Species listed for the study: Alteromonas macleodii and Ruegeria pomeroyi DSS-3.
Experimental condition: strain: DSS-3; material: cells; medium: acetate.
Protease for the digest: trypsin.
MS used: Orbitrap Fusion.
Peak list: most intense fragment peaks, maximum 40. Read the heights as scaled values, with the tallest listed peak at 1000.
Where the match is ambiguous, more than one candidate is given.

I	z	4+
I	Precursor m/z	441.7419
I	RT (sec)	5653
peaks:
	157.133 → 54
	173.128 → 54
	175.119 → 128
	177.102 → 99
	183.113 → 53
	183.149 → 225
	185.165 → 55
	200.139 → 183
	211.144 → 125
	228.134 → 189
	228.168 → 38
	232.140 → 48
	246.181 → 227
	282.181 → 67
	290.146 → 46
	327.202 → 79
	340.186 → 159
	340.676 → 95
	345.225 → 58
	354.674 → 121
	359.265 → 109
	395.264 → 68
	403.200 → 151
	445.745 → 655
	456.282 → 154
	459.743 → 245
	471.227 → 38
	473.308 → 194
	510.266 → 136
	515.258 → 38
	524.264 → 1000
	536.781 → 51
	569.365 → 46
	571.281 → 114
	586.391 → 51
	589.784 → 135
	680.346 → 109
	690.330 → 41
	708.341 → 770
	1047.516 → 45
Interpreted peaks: {"y2": 246.181, "y3": 359.265, "y4": 473.308, "y5": 586.391, "b5": 571.281, "b6": 708.341, "b6++": 354.674, "b7++": 403.200, "b8++": 459.743, "b9": 1047.516, "b9++": 524.264, "b10++": 589.784, "y2-H2O": 228.168, "y4-NH3": 456.282, "y5-NH3": 569.365, "b6-H2O": 690.330, "b9-H2O++": 515.258, "a2": 157.133, "a6": 680.346, "internal PI-CO": 183.149, "internal LN-CO": 200.139, "internal PI": 211.144, "internal LN": 228.134, "internal NLV": 327.202, "internal PIE": 340.186, "internal PIEM": 471.227}
Interpretation: ALDRDHPIEMLNLVK
ID confidence: high
PTMs: none
Molecular formula: C77H130N22O23S
Monoisotopic mass: 1762.9400 Da
Share of listed intensity explained: 74%
Bond coverage: 9 of 14
From protein: DUF1330 domain-containing protein (SPO2906, Q5LPE2)
Protein positions: 17-31
Residues the ladder does not order: A1-D5, V14-K15